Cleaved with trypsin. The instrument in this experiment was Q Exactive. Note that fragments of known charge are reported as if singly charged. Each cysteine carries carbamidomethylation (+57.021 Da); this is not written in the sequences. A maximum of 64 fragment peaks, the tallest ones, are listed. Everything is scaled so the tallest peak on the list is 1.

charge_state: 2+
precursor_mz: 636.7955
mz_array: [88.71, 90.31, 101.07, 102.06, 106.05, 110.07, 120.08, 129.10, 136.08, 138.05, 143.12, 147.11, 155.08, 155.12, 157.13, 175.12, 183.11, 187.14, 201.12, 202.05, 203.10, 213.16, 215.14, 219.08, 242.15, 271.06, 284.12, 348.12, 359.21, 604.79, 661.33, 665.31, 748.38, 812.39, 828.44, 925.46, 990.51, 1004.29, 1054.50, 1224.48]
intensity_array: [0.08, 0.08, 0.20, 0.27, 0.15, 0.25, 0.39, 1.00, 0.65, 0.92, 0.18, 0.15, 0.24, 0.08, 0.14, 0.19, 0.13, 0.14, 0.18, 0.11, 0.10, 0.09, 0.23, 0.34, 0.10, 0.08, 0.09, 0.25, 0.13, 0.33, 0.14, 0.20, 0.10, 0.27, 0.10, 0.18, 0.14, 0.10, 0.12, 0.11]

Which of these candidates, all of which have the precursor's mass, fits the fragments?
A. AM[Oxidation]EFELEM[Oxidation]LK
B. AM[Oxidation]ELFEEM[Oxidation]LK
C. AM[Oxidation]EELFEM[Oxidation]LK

It's B: AM[Oxidation]ELFEEM[Oxidation]LK.

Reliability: very strong, 99%
Peak identities: immonium E (102.06), immonium F (120.08), y1-H2O (129.10), y1 (147.11), b2-CH4SO (155.08), b2 (219.08), b3-CH4SO (284.12), b3 (348.12), y5 (665.31), y6-CH4SO (748.38), y6 (812.39), y7 (925.46), y8-CH4SO (990.51), y8 (1054.50)